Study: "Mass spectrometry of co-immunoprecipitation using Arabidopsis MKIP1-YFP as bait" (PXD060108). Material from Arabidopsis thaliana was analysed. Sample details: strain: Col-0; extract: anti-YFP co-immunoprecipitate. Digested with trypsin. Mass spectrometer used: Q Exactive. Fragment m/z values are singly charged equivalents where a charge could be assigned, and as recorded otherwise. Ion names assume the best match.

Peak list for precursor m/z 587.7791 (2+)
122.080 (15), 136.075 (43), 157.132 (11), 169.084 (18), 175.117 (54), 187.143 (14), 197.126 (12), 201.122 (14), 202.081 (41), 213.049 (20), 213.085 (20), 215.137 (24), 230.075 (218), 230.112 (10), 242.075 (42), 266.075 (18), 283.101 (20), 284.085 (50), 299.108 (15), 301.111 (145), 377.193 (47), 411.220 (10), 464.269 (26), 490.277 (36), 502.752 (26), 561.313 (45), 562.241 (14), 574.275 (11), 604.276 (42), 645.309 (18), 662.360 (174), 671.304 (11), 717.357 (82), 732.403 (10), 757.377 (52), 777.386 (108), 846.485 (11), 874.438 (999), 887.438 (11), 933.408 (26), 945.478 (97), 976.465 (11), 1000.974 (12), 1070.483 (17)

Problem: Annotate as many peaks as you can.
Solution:
175.117,y1
202.081,a2
213.049,b2-NH3
213.085,internal PD
230.075,b2
283.101,b3-H2O
284.085,b3-NH3
301.111,b3
377.193,y3
490.277,y4
561.313,y5
662.360,y6
777.386,y7
874.438,y8
945.478,y9

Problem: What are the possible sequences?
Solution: NDAPDTAIAMR (confidence 99%)